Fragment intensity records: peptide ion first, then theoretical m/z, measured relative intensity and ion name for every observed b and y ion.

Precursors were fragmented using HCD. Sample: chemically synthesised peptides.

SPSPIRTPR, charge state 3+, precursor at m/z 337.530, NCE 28
175.119	4	y1
185.092	11	b2
272.172	2	y2
321.706	2	y5(2+)
370.232	50	y6(2+)
373.219	1	y3
413.748	100	y7(2+)
418.735	9	b8(2+)
462.275	52	y8(2+)

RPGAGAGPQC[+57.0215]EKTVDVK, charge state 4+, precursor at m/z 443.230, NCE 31
147.113	33	y1
220.124	9	b5(2+)
246.181	71	y2
254.161	9	b2
255.643	14	b6(2+)
284.154	10	b7(2+)
311.183	20	b3
361.208	8	y3
382.220	17	b4
401.873	12	y10(3+)
420.880	5	y11(3+)
439.241	100	b5
444.559	2	y12(3+)
460.277	4	y4
489.750	3	y8(2+)
510.278	21	b6
553.779	7	y9(2+)
561.324	7	y5
567.300	21	b7
602.306	33	y10(2+)
630.816	32	y11(2+)
666.335	6	y12(2+)
689.419	5	y6
694.846	4	y13(2+)
730.364	2	y14(2+)
792.411	1	b9
818.462	3	y7
978.492	11	y8
1106.551	2	y9

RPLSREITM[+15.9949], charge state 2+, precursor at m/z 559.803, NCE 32
166.053	59	y1
254.161	11	b2
267.101	56	y2
305.693	15	b5(2+)
367.245	7	b3
370.214	52	b6(2+)
380.185	4	y3
426.756	30	b7(2+)
454.277	11	b4
477.280	81	b8(2+)
481.752	26	y8(2+)
610.378	7	b5
752.361	11	y6
865.445	11	y7
953.553	7	b8
962.498	100	y8

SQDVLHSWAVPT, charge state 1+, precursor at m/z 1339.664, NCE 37
216.098	26	b2
217.118	8	y2
331.125	100	b3
430.193	61	b4
543.277	27	b5
680.336	51	b6
767.368	53	b7
953.448	14	b8
1024.485	23	b9

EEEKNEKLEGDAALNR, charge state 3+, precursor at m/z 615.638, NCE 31
175.119	13	y1
259.092	23	b2
272.664	3	y5(2+)
289.162	14	y2
330.177	2	y6(2+)
388.135	4	b3
402.246	43	y3
473.283	53	y4
479.751	3	y9(2+)
543.799	22	y10(2+)
544.320	71	y5
565.272	2	b9(2+)
608.320	22	y11(2+)
630.273	2	b5
651.296	3	b11(2+)
659.347	23	y6
716.369	100	y7
729.389	38	y13(2+)
793.910	50	y14(2+)
845.411	59	y8
858.432	14	y15(2+)
958.495	21	y9
1000.495	3	b8
1086.590	3	y10

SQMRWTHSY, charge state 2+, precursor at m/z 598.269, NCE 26
182.081	8	y1
216.098	17	b2
269.113	33	y2
406.172	17	y3
464.216	83	b7(2+)
507.732	100	b8(2+)
790.366	50	b6
927.425	42	b7
980.441	17	y7